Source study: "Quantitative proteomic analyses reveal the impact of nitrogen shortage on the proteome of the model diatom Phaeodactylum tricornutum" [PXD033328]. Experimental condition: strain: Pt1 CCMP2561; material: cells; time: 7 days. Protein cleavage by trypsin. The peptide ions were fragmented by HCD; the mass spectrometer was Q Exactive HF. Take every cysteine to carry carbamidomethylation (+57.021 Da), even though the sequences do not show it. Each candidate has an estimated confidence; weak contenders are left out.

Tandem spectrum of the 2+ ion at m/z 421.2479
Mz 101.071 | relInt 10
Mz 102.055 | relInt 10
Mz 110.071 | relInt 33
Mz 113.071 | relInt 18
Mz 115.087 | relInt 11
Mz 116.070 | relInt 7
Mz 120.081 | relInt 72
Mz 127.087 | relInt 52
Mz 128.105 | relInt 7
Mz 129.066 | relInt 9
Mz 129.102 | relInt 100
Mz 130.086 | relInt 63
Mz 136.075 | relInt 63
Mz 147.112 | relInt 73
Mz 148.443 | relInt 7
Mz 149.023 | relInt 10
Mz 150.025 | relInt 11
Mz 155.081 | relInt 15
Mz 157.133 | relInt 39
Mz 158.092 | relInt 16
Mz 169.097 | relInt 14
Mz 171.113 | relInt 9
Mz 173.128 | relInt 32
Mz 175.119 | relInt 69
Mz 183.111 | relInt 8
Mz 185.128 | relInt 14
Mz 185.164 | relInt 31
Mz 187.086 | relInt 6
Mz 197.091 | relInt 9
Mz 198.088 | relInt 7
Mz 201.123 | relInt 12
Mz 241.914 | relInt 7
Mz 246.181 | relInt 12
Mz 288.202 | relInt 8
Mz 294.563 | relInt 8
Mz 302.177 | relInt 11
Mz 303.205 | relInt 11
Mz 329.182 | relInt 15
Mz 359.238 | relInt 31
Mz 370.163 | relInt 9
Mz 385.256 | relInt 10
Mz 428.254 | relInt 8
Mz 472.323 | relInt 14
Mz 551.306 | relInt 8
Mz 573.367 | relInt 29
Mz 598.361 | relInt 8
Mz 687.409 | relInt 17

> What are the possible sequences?
GPNTIAIR - firm

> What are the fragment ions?
  127.087 a2
  155.081 b2
  158.092 y1-17
  175.119 y1
  288.202 y2
  329.182 int(NTI)
  359.238 y3
  472.323 y4
  573.367 y5
  687.409 y6

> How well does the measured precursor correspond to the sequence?
theoretical_mz=421.2482; error=-0.6 ppm.

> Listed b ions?
b2.

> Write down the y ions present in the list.
y1, y2, y3, y4, y5 and y6.